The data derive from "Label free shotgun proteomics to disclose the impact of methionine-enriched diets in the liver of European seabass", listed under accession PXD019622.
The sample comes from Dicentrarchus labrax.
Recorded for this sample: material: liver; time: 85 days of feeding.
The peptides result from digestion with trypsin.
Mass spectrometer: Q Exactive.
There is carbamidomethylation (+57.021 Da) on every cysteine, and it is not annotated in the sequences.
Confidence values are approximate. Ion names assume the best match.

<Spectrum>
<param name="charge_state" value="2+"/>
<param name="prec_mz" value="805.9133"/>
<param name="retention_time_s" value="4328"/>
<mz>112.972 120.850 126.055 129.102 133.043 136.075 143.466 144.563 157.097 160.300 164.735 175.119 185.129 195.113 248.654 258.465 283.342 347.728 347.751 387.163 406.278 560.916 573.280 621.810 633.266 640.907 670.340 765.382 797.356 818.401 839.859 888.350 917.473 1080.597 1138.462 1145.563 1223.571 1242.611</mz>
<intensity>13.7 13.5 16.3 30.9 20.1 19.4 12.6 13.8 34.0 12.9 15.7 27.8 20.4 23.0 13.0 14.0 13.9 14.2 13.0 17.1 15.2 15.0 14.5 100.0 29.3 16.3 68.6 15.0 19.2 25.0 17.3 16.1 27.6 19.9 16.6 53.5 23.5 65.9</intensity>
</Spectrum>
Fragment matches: 175.12 [y1]; 818.40 [y8]; 917.47 [y9]; 1145.56 [y11]; 573.28 [y11++]; 1242.61 [y12]; 621.81 [y12++]; 670.34 [y13++]; 185.13 [b2]; 195.11 [internal PP]
Candidate sequences:
1) LASPPPMVEGEGLASR, very likely, 90%
Mods: none
Formula: C69H115N19O23S
Calculated mass: 1609.8134 Da
Precursor mass error: -0.8 ppm
Bonds covered: 7 of 15
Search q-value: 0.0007
Order not fixed by the main ion series: L1-A2, P6-M7, E9-S15